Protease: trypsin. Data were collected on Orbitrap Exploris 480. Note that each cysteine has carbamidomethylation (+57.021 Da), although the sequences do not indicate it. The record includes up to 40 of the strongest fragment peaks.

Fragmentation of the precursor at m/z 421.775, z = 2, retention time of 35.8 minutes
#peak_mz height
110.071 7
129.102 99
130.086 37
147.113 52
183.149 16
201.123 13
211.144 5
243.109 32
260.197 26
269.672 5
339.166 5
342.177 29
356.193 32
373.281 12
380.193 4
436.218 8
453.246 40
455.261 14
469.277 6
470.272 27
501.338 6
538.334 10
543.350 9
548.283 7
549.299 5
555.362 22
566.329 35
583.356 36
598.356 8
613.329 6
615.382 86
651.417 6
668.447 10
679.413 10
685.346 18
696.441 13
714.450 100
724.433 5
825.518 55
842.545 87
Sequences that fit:
- KVNQILK - 99%
Bond coverage: 6 of 6
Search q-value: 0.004
Precursor neutral mass: 841.535 Da
Peak labels:
y6	714.450
y1-H2O	129.102
precursor	842.545
y5	615.382
y1	147.113
b4-NH3	453.246
y1-NH3	130.086
b5	583.356
b5-NH3	566.329
int NQI	356.193
int NQ	243.109
int VNQ	342.177
b4	470.272
y2	260.197
a5	555.362
int VNQI	455.261
b6	696.441
y3	373.281
a6	668.447
b6-NH3	679.413
y5-NH3	598.356
int NQIL	469.277
y4	501.338
b2-NH3	211.144